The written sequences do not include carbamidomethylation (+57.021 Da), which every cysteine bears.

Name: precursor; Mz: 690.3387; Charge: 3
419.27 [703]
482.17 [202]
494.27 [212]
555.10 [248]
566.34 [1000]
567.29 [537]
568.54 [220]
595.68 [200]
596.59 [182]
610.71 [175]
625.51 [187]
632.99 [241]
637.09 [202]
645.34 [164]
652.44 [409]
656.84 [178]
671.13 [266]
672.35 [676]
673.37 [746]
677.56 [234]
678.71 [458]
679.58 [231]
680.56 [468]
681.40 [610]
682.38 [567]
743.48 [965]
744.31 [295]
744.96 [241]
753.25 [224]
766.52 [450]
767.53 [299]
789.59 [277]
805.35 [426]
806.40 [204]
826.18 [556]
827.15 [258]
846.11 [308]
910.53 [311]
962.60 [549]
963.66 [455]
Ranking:
1. SYQDPDVQQELSLFPFR, confident
Mods: none | Formula: C94H137N23O30 | Theoretical neutral mass: 2067.9902 Da | Bonds covered: 7 of 16 | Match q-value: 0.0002
Fragment ions:
419.27 [703] (y3)
482.17 [202] (unknown)
494.27 [212] (b4)
555.10 [248] (unknown)
566.34 [1000] (y4)
567.29 [537] (unknown)
568.54 [220] (unknown)
595.68 [200] (b10²⁺)
596.59 [182] (unknown)
610.71 [175] (unknown)
625.51 [187] (unknown)
632.99 [241] (y10²⁺)
637.09 [202] (unknown)
645.34 [164] (unknown)
652.44 [409] (b11²⁺)
656.84 [178] (unknown)
671.13 [266] (unknown)
672.35 [676] (unknown)
673.37 [746] (unknown)
677.56 [234] (unknown)
678.71 [458] (unknown)
679.58 [231] (unknown)
680.56 [468] (unknown)
681.40 [610] (unknown)
682.38 [567] (unknown)
743.48 [965] (b13-H2O²⁺)
744.31 [295] (unknown)
744.96 [241] (unknown)
753.25 [224] (unknown)
766.52 [450] (y6)
767.53 [299] (unknown)
789.59 [277] (unknown)
805.35 [426] (b7)
806.40 [204] (b7 iso1)
826.18 [556] (b14²⁺)
827.15 [258] (unknown)
846.11 [308] (y14²⁺)
910.53 [311] (unknown)
962.60 [549] (unknown)
963.66 [455] (unknown)

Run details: Species: Ceratopteris richardii. Recorded for this sample: run type: fraction series; material: frond extract; extract: native extract, size exclusion chromatography. The digest was prepared with trypsin. Source instrument: Orbitrap Fusion. Fragment masses are of low resolution, good to about 0.5 m/z.